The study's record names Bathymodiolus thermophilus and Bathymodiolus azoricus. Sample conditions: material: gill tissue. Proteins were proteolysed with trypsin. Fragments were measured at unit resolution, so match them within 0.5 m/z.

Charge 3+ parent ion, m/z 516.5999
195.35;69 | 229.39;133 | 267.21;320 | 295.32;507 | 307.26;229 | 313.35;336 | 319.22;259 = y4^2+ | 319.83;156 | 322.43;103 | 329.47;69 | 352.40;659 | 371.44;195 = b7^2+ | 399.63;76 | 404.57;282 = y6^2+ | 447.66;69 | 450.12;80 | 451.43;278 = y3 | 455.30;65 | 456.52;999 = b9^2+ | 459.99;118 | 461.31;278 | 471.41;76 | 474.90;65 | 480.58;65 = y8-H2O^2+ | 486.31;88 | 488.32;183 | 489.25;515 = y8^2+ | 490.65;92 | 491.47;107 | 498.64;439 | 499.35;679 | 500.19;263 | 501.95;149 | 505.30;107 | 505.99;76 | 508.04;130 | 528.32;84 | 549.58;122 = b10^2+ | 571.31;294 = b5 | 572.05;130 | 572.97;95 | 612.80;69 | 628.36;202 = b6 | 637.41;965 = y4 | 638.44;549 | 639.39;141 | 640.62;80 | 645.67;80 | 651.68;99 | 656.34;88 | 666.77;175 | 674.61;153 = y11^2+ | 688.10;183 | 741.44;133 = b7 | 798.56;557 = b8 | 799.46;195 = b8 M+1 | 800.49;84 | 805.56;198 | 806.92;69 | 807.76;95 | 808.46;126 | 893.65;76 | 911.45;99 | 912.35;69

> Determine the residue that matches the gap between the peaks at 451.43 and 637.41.
Observed difference: 185.98. Matching residue: tryptophan (W). Residue mass: 186.08.

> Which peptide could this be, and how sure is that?
AEQEIGLGLWEFR
Probability correct: 99%

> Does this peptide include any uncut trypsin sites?
No, none.

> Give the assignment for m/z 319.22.
It is y4^2+ at m/z 319.22: the last 4 residues (WEFR), charge 2+.